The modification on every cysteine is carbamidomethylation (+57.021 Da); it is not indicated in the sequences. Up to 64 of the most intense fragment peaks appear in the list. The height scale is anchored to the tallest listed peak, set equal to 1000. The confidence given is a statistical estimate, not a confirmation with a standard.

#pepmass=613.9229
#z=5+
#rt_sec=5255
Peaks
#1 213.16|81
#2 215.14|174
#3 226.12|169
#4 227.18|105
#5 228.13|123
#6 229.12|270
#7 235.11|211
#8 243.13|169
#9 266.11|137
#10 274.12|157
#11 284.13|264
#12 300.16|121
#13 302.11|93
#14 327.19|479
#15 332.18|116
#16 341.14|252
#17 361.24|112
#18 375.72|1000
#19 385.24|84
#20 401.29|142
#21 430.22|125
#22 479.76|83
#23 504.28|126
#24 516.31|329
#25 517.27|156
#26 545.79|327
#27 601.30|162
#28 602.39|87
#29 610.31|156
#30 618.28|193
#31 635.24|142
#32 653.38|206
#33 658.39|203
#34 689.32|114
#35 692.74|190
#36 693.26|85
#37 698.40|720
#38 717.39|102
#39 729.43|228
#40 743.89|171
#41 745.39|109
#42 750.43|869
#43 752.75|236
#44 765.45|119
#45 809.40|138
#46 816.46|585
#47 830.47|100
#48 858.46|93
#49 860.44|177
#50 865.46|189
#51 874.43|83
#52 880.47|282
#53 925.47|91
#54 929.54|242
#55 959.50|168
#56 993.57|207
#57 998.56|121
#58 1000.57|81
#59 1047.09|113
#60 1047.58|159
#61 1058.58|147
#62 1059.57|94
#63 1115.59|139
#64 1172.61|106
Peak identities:
  375.72 y6 2+
  750.43 y6
  327.19 y5 2+
  516.31 y4
  545.79 y10 2+
  229.12 int(VE)
  284.13 int(EGP)
  341.14 int(GPAD)
  653.38 y5
  865.46 y7
  860.44 b8-NH3
  743.89 b14-NH3 2+
  226.12 int(GPA)
  959.50 b9-NH3
  601.30 y11-H2O 2+
  610.31 y11 2+
  517.27 y9 2+
  1058.58 b10-NH3
  401.29 y3
  809.40 b15-NH3 2+
  266.11 int(EGP-H2O)
  430.22 b8-H2O 2+
  228.13 b2
  1172.61 b11-NH3
  227.18 int(IL)
  479.76 b9-H2O 2+
  213.16 int(VL)
Peptide call: QVLVHDGQVVNKGEMIVEGPADPHDILR
Reliability: 90%
Modified residues: none; Elemental formula: C133H217N39O42S; Calculated mass: 3064.5764 Da; Mass error: +0.6 ppm; Intensity explained: 51%; Cleavages seen: 9 of 27; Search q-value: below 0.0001; Protein match: DNA-directed RNA polymerase subunit beta' (rpoC, Q1LI21); Residues: 1201-1228; Taxon: Cupriavidus metallidurans; Measured neutral mass: 3064.578 Da

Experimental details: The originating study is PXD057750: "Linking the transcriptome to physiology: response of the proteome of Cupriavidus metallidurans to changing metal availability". The specimen is from Cupriavidus metallidurans CH34. Experimental condition: medium: Tris-buffered mineral salt medium with sodium gluconate. Enzymatic digestion was performed using trypsin. Data were collected with HCD fragmentation on Orbitrap Exploris 480.